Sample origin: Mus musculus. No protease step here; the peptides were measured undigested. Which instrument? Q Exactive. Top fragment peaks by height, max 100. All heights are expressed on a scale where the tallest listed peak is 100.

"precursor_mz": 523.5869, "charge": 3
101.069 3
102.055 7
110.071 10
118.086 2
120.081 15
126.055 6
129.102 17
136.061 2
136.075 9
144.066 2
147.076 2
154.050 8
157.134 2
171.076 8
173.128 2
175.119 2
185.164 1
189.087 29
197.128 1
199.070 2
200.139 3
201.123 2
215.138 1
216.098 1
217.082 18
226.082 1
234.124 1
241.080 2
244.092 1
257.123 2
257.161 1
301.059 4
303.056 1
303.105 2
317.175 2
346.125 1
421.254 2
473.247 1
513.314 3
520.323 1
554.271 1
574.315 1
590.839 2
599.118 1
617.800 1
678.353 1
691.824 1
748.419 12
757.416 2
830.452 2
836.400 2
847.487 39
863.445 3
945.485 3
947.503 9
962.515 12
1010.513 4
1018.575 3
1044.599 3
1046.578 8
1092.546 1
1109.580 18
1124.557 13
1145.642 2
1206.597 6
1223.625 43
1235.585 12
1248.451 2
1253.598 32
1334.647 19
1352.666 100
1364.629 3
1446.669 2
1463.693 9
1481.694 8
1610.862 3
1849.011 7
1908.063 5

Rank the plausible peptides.
1) SEENFDGNRVFRV - near certain

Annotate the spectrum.
102.055 immonium E, 118.086 y(1), 120.081 immonium F, 189.087 a(2), 199.070 b(2)-H2O, 216.098 internal EN-CO, 217.082 b(2), 226.082 internal EN-H2O, 244.092 internal EN, 257.161 y(2)-NH3, 346.125 b(3), 421.254 y(3), 473.247 y(8)-NH3++, 520.323 y(4), 847.487 y(7), 945.485 y(8)-NH3, 962.515 y(8), 1092.546 y(9)-NH3, 1109.580 y(9), 1206.597 y(10)-NH3, 1223.625 y(10), 1334.647 y(11)-H2O, 1352.666 y(11), 1463.693 y(12)-H2O

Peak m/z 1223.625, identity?
Ion y(10) is the peak at m/z 1223.625: the last 10 residues (NFDGNRVFRV), charge 1+.

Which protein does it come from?
Carboxypeptidase B (Cpb1, B2RS76), residues 16 to 28.

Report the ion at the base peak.
That's y(11) at m/z 1352.666, in other words the last 11 residues (ENFDGNRVFRV), charge 1+.